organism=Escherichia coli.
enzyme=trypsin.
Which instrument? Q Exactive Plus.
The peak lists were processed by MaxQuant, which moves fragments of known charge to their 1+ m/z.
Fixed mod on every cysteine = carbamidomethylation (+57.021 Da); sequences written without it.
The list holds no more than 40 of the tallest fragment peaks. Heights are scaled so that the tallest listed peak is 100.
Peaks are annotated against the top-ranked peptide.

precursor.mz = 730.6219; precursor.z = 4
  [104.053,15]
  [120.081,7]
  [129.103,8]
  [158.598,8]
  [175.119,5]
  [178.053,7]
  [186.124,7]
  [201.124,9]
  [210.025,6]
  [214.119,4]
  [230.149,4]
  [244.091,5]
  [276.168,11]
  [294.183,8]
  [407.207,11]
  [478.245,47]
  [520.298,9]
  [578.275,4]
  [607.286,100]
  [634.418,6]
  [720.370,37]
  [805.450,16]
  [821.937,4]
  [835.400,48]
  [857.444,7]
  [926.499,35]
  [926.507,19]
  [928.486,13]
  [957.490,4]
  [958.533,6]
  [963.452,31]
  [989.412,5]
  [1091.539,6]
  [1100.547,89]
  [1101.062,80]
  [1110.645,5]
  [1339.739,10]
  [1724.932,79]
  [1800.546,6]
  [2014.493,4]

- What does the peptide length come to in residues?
  27 residues long.

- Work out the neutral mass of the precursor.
  2918.458 Da; that is (m/z − 1.00728) times 4.

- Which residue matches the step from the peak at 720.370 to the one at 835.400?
  With a residue mass of 115.027, aspartate (D) matches the gap of 115.030.

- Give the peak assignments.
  {"175.119": "y1", "276.168": "y2", "407.207": "y3", "478.245": "y4", "607.286": "y5", "720.370": "y6", "835.400": "y7", "963.452": "y9", "201.124": "b2", "926.507": "b8", "520.298": "b9(2+)", "1110.645": "b10", "1339.739": "b12", "805.450": "b15(2+)", "1724.932": "b16", "928.486": "b17(2+)", "1100.547": "b21(2+)", "1091.539": "b21-H2O(2+)", "230.149": "internal-TK", "244.091": "internal-GAD", "104.053": "M immonium"}

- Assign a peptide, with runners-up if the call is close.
  #1 ISRAQLQEIAQTKAADMTGADIEAMTR - high, 99%

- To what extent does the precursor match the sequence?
  The calculated m/z is 730.6220, so the error is -0.2 ppm.

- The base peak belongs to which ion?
  The signal at m/z 607.286 is annotated y5: the last 5 residues (EAMTR), charge 1+.

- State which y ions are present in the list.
  y1, y2, y3, y4, y5, y6, y7 and y9.